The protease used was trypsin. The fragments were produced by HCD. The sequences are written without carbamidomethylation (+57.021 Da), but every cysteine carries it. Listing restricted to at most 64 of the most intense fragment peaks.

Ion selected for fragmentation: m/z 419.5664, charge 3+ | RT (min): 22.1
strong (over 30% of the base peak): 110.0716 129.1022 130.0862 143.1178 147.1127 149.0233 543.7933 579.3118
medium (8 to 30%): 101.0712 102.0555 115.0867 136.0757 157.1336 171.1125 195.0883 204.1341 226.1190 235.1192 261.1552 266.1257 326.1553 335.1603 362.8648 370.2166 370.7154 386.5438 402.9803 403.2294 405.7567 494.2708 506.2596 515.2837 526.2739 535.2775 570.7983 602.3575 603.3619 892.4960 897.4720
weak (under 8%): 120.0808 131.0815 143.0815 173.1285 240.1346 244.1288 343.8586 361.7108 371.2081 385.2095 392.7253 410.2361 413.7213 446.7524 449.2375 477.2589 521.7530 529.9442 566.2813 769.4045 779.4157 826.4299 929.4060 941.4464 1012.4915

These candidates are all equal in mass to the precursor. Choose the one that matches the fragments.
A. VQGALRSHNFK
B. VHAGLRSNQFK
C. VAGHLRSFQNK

Candidate C: VAGHLRSFQNK. The matched b and y ions number 3 for A, 5 for B and 10 for C.

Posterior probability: 0.99
Assigned peaks:
immonium Q: 101.0712
immonium H: 110.0716
immonium F: 120.0808
y_1-H2O: 129.1022
y_1-NH3: 130.0862
y_2++: 131.0815
a_2: 143.1178
y_1: 147.1127
b_2: 171.1125
GH internal: 195.0883
y_2-NH3: 244.1288
y_2: 261.1552
AGH internal: 266.1257
y_8+++: 343.8586
y_9+++: 362.8648
y_10+++: 386.5438
y_7++: 446.7524
y_8++: 515.2837
y_9-NH3++: 535.2775
y_9++: 543.7933
y_10-NH3++: 570.7983
y_10++: 579.3118
y_6: 779.4157
y_7: 892.4960